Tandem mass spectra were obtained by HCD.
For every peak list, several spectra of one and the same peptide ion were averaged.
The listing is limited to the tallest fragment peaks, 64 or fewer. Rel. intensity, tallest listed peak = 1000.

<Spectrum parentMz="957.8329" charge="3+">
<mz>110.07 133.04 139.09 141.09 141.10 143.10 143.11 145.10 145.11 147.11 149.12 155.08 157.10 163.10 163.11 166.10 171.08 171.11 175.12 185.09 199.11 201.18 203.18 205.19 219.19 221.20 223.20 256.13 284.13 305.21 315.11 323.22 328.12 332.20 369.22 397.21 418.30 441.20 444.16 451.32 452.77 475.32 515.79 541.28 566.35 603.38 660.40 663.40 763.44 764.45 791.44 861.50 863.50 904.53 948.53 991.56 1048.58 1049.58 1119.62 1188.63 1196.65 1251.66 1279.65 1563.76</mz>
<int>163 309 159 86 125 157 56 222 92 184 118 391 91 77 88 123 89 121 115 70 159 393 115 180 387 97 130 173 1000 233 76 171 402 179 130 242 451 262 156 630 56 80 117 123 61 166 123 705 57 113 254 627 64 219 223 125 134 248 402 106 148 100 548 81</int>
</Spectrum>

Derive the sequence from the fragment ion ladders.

Precursor: m/z 957.8329; charge: 3+; neutral mass: 2870.477 Da.

From a start of water plus a proton (19.018), the y ions read from the C-terminal end:
y1 451.32: +432.30 = K(+304.21)
y2 566.35: +115.03 = D
y3 663.40: +97.05 = P
y4 764.45: +101.05 = T
y5 861.50: +97.05 = P
y6 948.53: +87.03 = S
y7 1049.58: +101.05 = T
y8 1196.65: +147.07 = F
Remaining mass between the last y ion and MH+: 1674.83 = an unresolved gap

b ladder (N-terminus first), start = proton (1.007):
b1 418.30: +417.29 = L/I with the terminal +304.21
b2 475.32: +57.02 = G
b3 603.38: +128.06 = Q
b4 660.40: +57.02 = G
b5 791.44: +131.04 = M
b6 904.53: +113.09 = L/I
b7 991.56: +87.03 = S
b8 1048.58: +57.02 = G
b9 1119.62: +71.04 = A
b 1279.65: +160.03 = possibly C + G (order not shown)

b 1279.65 plus y 1196.65 differs from the neutral mass plus two protons by 396.19 = an unresolved gap

Result: (itraq8)-LGQGMLSGA[160.03 Da][396.19 Da]FTSPTPDK(itraq8), incomplete where a mass is shown. Leu and Ile weigh the same, so both are written L.

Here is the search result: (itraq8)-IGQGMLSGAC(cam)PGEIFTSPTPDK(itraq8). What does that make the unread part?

C(cam) accounts for the 160.03 gap (calc. 160.031).
PGEI accounts for the 396.19 gap (calc. 396.201).
Total: 2870.477 Da calculated, 2870.477 Da from the precursor.

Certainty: firm, 99%
Identified fragments: y1+ 451.32; y2+ 566.35; y3+ 663.40; y3++ 332.20; y4+ 764.45; y5+ 861.50; y6+ 948.53; y7+ 1049.58; y8+ 1196.65; b1+ 418.30; b2+ 475.32; b3+ 603.38; b4+ 660.40; b5+ 791.44; b6+ 904.53; b7+ 991.56; b8+ 1048.58; b9+ 1119.62; b10+ 1279.65; a5+ 763.44; a10+ 1251.66; int PG 155.08; int SP-CO 157.10; int PT-CO 171.11; int SP 185.09; int PT 199.11; int PGE 284.13; int C(cam)PG 315.11; int PGEI 397.21; int C(cam)PGE 444.16; immonium C(cam) 133.04; whole tag 305.21